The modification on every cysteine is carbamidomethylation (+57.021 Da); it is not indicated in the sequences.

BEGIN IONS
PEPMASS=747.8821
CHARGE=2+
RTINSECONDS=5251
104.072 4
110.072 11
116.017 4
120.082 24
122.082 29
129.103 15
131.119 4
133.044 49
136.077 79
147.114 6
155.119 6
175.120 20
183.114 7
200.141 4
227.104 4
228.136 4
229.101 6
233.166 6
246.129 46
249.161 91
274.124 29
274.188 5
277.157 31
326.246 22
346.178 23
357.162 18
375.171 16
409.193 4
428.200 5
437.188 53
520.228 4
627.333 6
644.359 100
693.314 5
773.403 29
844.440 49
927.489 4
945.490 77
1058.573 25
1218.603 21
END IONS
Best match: YICLTAEPCLVR
Confidence: 0.99
Competing matches: none found
PTMs: only the fixed ones | Molecular formula: C65H107N17O19S2 | Calculated monoisotopic mass: 1493.7371 Da | Intensity explained: 80% | Backbone bonds with an ion: 8 of 11 | Measured neutral mass: 1493.750 Da | Order not shown by the fragments: Y1-I2, P8-L10
Assigned peaks:
  133.044 Imm-C(cam)
  136.077 Imm-Y
  175.120 y1
  227.104 internal EP
  246.129 internal IC-CO
  249.161 a2
  274.124 internal IC
  274.188 y2
  277.157 b2
  357.162 internal CLT-H2O
  375.171 internal CLT
  409.193 a3
  437.188 b3
  627.333 y5-NH3
  644.359 y5
  773.403 y6
  844.440 y7
  945.490 y8
  1058.573 y9
  1218.603 y10

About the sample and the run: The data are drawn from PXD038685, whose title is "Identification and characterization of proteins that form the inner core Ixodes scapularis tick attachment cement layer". Organisms in this study: Ixodes scapularis and Oryctolagus cuniculus. Sample conditions: extract: urea protein extract, trypsin digest. The protease used was trypsin. Mass spectrometer: Q Exactive HF.